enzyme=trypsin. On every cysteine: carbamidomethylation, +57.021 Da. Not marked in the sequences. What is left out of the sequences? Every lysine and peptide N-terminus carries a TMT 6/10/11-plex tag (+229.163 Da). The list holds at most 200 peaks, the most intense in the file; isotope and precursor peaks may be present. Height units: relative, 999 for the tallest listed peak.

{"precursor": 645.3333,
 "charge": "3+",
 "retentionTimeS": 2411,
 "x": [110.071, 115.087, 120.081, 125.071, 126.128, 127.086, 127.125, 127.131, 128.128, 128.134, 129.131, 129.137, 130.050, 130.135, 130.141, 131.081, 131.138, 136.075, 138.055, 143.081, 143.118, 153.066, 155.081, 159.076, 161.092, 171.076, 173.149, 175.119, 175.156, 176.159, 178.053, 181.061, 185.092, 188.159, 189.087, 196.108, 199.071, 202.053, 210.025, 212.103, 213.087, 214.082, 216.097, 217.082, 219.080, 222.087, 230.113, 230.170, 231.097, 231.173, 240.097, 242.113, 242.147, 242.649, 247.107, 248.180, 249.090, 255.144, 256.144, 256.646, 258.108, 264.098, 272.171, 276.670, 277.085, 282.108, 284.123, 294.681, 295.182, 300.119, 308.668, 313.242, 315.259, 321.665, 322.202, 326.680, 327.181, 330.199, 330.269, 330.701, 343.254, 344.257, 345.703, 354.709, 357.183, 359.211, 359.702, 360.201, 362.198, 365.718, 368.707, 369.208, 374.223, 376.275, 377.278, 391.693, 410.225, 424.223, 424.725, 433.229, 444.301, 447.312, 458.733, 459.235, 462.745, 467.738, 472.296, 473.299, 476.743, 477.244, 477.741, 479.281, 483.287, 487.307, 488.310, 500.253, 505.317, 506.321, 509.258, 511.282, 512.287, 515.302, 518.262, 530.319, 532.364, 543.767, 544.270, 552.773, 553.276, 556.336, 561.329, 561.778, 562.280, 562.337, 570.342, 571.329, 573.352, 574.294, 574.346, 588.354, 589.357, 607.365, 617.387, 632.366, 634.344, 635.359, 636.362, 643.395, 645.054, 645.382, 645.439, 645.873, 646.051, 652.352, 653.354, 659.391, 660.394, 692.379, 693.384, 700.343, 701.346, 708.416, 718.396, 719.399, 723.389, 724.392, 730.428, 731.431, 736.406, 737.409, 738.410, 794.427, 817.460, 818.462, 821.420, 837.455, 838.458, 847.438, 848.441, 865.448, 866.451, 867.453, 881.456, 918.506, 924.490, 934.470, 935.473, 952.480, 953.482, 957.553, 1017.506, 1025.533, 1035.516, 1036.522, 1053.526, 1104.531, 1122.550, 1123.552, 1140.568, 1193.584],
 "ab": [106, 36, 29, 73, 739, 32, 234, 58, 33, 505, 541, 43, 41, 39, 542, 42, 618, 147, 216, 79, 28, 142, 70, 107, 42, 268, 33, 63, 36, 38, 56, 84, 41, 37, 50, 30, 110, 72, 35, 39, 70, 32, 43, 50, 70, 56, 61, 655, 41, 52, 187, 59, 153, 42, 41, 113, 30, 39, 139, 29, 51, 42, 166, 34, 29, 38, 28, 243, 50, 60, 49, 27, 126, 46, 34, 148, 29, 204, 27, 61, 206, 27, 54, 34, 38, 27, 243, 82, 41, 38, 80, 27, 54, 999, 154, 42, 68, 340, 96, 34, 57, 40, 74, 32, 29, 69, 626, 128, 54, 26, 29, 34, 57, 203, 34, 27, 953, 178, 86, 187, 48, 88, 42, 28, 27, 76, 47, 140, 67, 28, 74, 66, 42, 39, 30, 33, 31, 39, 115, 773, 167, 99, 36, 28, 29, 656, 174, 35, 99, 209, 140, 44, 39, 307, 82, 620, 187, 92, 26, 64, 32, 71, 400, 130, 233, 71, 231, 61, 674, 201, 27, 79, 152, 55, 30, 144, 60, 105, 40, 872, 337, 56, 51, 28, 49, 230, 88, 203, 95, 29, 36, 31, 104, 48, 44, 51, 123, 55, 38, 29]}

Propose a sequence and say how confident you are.
  IEYTESTSAAM(+15.99)EK, 0.99

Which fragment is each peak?
115.087: int. AA-CO
126.128: reporter
127.125: reporter
127.131: reporter
128.128: reporter
128.134: reporter
129.131: reporter
129.137: reporter
130.135: reporter
130.141: reporter
131.081: int. SA-CO
131.138: reporter
136.075: Imm-Y
143.081: int. AA
159.076: int. SA
161.092: int. ST-CO
171.076: int. ST-H2O
189.087: int. ST
199.071: int. ES-H2O
212.103: int. SAA-H2O
213.087: int. TE-H2O
217.082: int. ES
219.080: int. AM(+15.99)
230.113: int. SAA
230.170: whole tag
231.097: int. TE
231.173: whole tag+i
249.090: int. M(+15.99)E-CO
277.085: int. M(+15.99)E
294.681: y3-CH4SO²⁺
295.182: y3-CH4SO²⁺+i
315.259: a1
326.680: y3²⁺
327.181: y3²⁺+i
330.199: y4-CH4SO²⁺
330.701: y4-CH4SO²⁺+i
343.254: b1
344.257: b1+i
362.198: y4²⁺
376.275: y1
377.278: y1+i
444.301: a2
472.296: b2
473.299: b2+i
487.307: y2-H2O
488.310: y2-H2O+i
505.317: y2
506.321: y2+i
588.354: y3-CH4SO
589.357: y3-CH4SO+i
607.365: a3
634.344: y3-H2O
635.359: b3
636.362: b3+i
652.352: y3
653.354: y3+i
659.391: y4-CH4SO
660.394: y4-CH4SO+i
708.416: a4
718.396: b4-H2O
719.399: b4-H2O+i
723.389: y4
724.392: y4+i
730.428: y5-CH4SO
731.431: y5-CH4SO+i
736.406: b4
737.409: b4+i
738.410: b4+2i
794.427: y5
817.460: y6-CH4SO
818.462: y6-CH4SO+i
837.455: a5
838.458: a5+i
847.438: b5-H2O
848.441: b5-H2O+i
865.448: b5
866.451: b5+i
867.453: b5+2i
881.456: y6
918.506: y7-CH4SO
924.490: a6
934.470: b6-H2O
935.473: b6-H2O+i
952.480: b6
953.482: b6+i
1025.533: a7
1035.516: b7-H2O
1036.522: b7-H2O+i
1053.526: b7
1122.550: b8-H2O
1123.552: b8-H2O+i
1140.568: b8
1193.584: b9-H2O

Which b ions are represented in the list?
b1, b2, b3, b4, b5, b6, b7 and b8.

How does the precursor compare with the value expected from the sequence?
The expected m/z is 645.3325, making the error +1.3 ppm.

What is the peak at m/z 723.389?
The ion y4 accounts for m/z 723.389: the last 4 residues (AMEK), charge 1+.

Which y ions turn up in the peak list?
y1, y2, y3, y4, y5 and y6.